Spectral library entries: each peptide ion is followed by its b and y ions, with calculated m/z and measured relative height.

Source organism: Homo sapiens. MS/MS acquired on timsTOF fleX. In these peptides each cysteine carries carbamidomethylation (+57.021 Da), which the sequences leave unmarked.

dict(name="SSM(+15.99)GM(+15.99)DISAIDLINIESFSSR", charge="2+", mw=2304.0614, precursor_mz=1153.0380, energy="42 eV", mass_to_charge=[349.183, 496.251, 583.283, 641.191, 712.326, 754.275, 825.410, 912.344, 939.453, 1025.428, 1052.537, 1140.455, 1253.539, 1280.648, 1366.623, 1551.801], rel_int=[54, 49, 68, 67, 70, 67, 84, 40, 61, 84, 11, 25, 11, 100, 10, 43], ann=["y_3", "y_4", "y_5", "b_6", "y_6", "b_7", "y_7", "b_9", "y_8", "b_10", "y_9", "b_11", "b_12", "y_11", "b_13", "y_14"])

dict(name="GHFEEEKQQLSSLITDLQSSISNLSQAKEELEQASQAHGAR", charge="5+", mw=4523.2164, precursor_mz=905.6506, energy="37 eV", mass_to_charge=[303.178, 511.274, 527.755, 557.252, 613.794, 648.818, 657.310, 700.826, 726.364, 757.368, 777.387, 797.401, 812.906, 813.910, 864.434, 876.935, 920.451, 921.947, 925.460, 978.489, 985.437, 1034.014, 1042.518, 1054.502, 1077.530, 1086.034, 1134.072, 1226.580, 1286.630], rel_int=[41, 50, 95, 48, 40, 100, 48, 79, 25, 50, 61, 48, 54, 86, 43, 45, 12, 71, 26, 78, 48, 90, 60, 49, 48, 60, 75, 9, 50], ann=["y_3", "y_5", "y_10²⁺", "b_9²⁺", "b_10²⁺", "y_12²⁺", "b_11²⁺", "b_12²⁺", "y_7", "b_13²⁺", "y_14²⁺", "y_8", "y_15²⁺", "b_14²⁺", "b_15²⁺", "y_16²⁺", "y_17²⁺", "b_16²⁺", "y_9", "b_17²⁺", "b_8", "y_19²⁺", "b_18²⁺", "y_10", "y_20²⁺", "b_19²⁺", "y_21²⁺", "b_10", "b_23²⁺"])

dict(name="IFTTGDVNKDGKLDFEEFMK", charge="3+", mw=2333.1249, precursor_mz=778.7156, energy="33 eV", mass_to_charge=[362.207, 463.255, 520.277, 546.272, 554.264, 622.305, 638.830, 683.307, 743.866, 752.886, 848.415, 850.422, 936.446, 945.402, 986.970, 1028.997, 1037.494, 1058.486, 1091.537, 1111.028, 1243.603], rel_int=[91, 26, 40, 34, 60, 49, 67, 100, 96, 68, 65, 51, 57, 47, 48, 64, 52, 12, 33, 57, 66], ann=["b_3", "b_4", "b_5", "b_10²⁺", "y_4", "y_10²⁺", "b_12²⁺", "y_5", "y_12²⁺", "b_14²⁺", "b_8", "y_14²⁺", "y_16²⁺", "y_7", "y_17²⁺", "b_18²⁺", "y_18²⁺", "y_8", "b_10", "y_19²⁺", "y_10"])

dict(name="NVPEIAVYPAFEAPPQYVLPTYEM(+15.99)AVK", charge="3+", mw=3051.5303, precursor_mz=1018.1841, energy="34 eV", mass_to_charge=[440.214, 477.734, 553.298, 583.810, 593.296, 624.335, 723.404, 826.424, 861.942, 886.467, 954.460, 983.520, 999.998, 1054.557, 1067.544, 1084.043, 1165.574, 1166.613, 1201.625, 1401.705, 1420.217, 1498.758, 1554.787, 1651.840], rel_int=[28, 41, 34, 67, 48, 43, 55, 100, 41, 37, 48, 6, 38, 6, 32, 66, 21, 31, 47, 6, 17, 18, 26, 35], ann=["b_4", "y_8²⁺", "b_5", "y_10²⁺", "y_5", "b_6", "b_7", "y_14²⁺", "y_15²⁺", "b_8", "y_8", "b_9", "y_17²⁺", "b_10", "y_9", "y_19²⁺", "y_20²⁺", "y_10", "b_11", "b_13", "y_25²⁺", "b_14", "y_13", "y_14"])

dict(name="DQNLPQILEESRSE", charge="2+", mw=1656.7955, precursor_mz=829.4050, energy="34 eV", mass_to_charge=[358.136, 471.220, 478.226, 809.415, 849.395, 962.479, 1187.590], rel_int=[83, 46, 100, 30, 54, 56, 43], ann=["b_3", "b_4", "y_4", "b_7", "y_7", "y_8", "y_10"])

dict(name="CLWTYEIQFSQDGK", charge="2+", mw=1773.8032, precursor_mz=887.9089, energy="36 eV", mass_to_charge=[447.220, 460.201, 534.252, 681.320, 724.312, 809.379, 922.463, 1051.505, 1214.569, 1315.616], rel_int=[61, 69, 82, 66, 100, 32, 75, 48, 32, 41], ann=["y_4", "b_3", "y_5", "y_6", "b_5", "y_7", "y_8", "y_9", "y_10", "y_11"])

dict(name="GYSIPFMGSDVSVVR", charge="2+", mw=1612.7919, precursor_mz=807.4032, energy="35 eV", mass_to_charge=[308.124, 373.256, 421.208, 460.288, 559.356, 674.383, 761.415, 796.370, 818.437, 853.391, 949.477, 1096.546, 1193.598], rel_int=[66, 26, 62, 80, 33, 76, 70, 74, 100, 36, 86, 36, 85], ann=["b_3", "y_3", "b_4", "y_4", "y_5", "y_6", "y_7", "b_7", "y_8", "b_8", "y_9", "y_10", "y_11"])

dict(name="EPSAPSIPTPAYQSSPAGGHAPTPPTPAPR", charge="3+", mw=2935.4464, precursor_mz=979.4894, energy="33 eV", mass_to_charge=[682.341, 712.376, 863.437, 980.487, 1004.552, 1128.064, 1184.606, 1228.122], rel_int=[4, 24, 17, 100, 7, 17, 11, 16], ann=["b_7", "y_15²⁺", "y_18²⁺", "y_20²⁺", "y_10", "y_23²⁺", "y_24²⁺", "y_25²⁺"])

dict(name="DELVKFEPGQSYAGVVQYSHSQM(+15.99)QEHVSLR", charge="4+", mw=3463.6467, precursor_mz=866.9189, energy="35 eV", mass_to_charge=[245.077, 358.161, 457.229, 474.303, 572.288, 615.798, 615.804, 684.328, 732.393, 732.854, 761.365, 810.899, 861.435, 868.464, 873.405, 922.939, 958.488, 1000.984, 1015.509, 1036.503, 1049.510, 1118.034, 1118.039, 1161.550, 1161.556, 1367.648, 1454.681], rel_int=[22, 51, 36, 61, 67, 57, 100, 34, 35, 33, 38, 38, 19, 59, 59, 77, 7, 48, 20, 54, 42, 39, 38, 27, 59, 17, 33], ann=["b_2", "b_3", "b_4", "y_4", "b_10²⁺", "y_10²⁺", "b_11²⁺", "y_11²⁺", "b_6", "b_13²⁺", "b_14²⁺", "b_15²⁺", "b_7", "y_7", "y_14²⁺", "y_15²⁺", "b_8", "y_17²⁺", "b_9", "y_18²⁺", "b_19²⁺", "y_19²⁺", "b_20²⁺", "y_20²⁺", "b_21²⁺", "y_11", "y_12"])

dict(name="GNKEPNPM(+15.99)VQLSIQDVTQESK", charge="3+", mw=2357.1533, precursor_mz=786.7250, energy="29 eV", mass_to_charge=[429.209, 556.264, 567.786, 592.294, 612.806, 624.328, 640.305, 656.322, 688.357, 691.362, 712.864, 859.935, 883.941, 884.393, 934.448, 934.465, 965.483, 983.461, 1047.532, 1063.015, 1106.531, 1111.520, 1134.564, 1247.648, 1375.706], rel_int=[67, 73, 56, 83, 100, 23, 54, 50, 58, 55, 83, 87, 48, 62, 49, 57, 55, 55, 47, 66, 46, 45, 47, 41, 14], ann=["b_4", "b_10²⁺", "y_10²⁺", "y_5", "b_11²⁺", "y_11²⁺", "b_6", "b_12²⁺", "y_12²⁺", "y_6", "b_13²⁺", "y_15²⁺", "b_16²⁺", "b_8", "y_8", "b_17²⁺", "y_17²⁺", "b_9", "y_9", "b_19²⁺", "b_20²⁺", "b_10", "y_10", "y_11", "y_12"])

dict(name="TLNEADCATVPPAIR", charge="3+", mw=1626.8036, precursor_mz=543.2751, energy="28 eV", mass_to_charge=[456.293, 458.225, 529.262, 553.346, 644.289, 652.414, 753.462, 976.404, 1170.594], rel_int=[60, 69, 90, 100, 81, 66, 59, 98, 53], ann=["y_4", "b_4", "b_5", "y_5", "b_6", "y_6", "y_7", "b_9", "y_11"])

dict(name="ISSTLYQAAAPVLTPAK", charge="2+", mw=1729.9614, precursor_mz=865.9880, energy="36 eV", mass_to_charge=[315.203, 389.203, 416.250, 502.287, 529.334, 665.350, 725.456, 793.409, 796.493, 864.446, 867.530, 935.483, 938.567, 1006.520, 1066.625, 1202.642, 1229.689, 1342.773], rel_int=[51, 57, 45, 85, 54, 68, 100, 60, 87, 22, 94, 80, 53, 32, 41, 47, 19, 24], ann=["y_3", "b_4", "y_4", "b_5", "y_5", "b_6", "y_7", "b_7", "y_8", "b_8", "y_9", "b_9", "y_10", "b_10", "y_11", "b_12", "y_12", "y_13"])

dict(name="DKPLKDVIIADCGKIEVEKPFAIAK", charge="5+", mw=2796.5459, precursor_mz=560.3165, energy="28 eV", mass_to_charge=[387.747, 398.732, 454.266, 455.274, 547.334, 549.340, 566.324, 582.361, 622.866, 646.392, 697.388, 715.424, 774.487, 777.421, 795.440, 796.456, 852.953, 888.472, 903.530, 909.540, 945.014, 1001.556, 1002.598, 1131.641, 1244.725], rel_int=[91, 84, 79, 47, 67, 51, 100, 31, 94, 57, 26, 63, 75, 47, 66, 56, 82, 62, 73, 38, 85, 71, 41, 51, 47], ann=["y_7²⁺", "b_7²⁺", "b_4", "b_8²⁺", "b_10²⁺", "y_5", "y_10²⁺", "b_5", "y_11²⁺", "y_6", "b_6", "y_13²⁺", "y_7", "b_14²⁺", "y_14²⁺", "b_7", "y_15²⁺", "y_16²⁺", "y_8", "b_8", "y_17²⁺", "y_18²⁺", "y_9", "y_10", "y_11"])

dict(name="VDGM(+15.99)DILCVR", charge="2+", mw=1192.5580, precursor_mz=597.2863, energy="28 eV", mass_to_charge=[434.218, 534.186, 547.302, 647.271, 660.386, 760.355, 775.413, 922.448, 979.470, 1019.454, 1094.497], rel_int=[62, 30, 100, 65, 73, 71, 71, 64, 48, 66, 64], ann=["y_3", "b_5", "y_4", "b_6", "y_5", "b_7", "y_6", "y_7", "y_8", "b_9", "y_9"])